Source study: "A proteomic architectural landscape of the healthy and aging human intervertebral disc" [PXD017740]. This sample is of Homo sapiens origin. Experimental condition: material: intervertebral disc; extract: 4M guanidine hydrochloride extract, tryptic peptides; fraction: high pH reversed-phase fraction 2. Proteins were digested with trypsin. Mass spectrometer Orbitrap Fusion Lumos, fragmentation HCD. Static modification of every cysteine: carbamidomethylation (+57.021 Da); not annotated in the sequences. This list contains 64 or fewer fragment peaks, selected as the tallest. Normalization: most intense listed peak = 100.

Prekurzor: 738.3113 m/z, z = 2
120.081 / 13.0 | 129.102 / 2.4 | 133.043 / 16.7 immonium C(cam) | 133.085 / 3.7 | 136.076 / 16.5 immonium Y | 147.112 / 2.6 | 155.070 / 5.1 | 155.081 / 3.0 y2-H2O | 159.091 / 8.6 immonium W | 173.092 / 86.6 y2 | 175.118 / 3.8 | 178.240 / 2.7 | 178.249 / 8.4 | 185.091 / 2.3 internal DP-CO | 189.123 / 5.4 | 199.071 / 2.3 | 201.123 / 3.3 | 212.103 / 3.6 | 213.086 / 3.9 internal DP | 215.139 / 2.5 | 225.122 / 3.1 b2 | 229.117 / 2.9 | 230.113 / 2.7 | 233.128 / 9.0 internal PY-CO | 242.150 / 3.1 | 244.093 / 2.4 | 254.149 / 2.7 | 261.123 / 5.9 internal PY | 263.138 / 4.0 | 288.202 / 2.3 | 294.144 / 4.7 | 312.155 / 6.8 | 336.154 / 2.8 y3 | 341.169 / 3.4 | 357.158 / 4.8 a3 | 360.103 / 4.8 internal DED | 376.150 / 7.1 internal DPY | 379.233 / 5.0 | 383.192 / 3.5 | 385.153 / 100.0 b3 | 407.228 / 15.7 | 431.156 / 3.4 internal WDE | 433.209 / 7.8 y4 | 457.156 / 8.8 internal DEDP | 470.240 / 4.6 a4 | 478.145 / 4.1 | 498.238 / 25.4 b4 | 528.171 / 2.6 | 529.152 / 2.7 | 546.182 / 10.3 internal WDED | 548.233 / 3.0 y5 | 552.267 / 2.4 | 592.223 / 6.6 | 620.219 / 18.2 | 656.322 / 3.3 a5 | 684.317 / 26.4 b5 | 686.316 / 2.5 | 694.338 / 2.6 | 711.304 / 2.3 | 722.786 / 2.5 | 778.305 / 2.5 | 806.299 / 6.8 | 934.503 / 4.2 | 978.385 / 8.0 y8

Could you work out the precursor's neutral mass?
Using (m/z − 1.00728) × 2, the mass is 1474.608 Da.

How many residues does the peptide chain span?
Length: 12 residues.

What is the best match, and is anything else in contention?
(-17.03)-QLCLWDEDPYPG
Confidence: 99%

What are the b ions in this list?
b2, b3, b4 and b5.

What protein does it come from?
Out at first protein homolog (OAF, Q86UD1), residues 262 to 273.

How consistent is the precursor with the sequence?
The calculated value is m/z 738.3110, and the resulting error is +0.4 ppm.

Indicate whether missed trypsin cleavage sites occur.
Zero missed sites.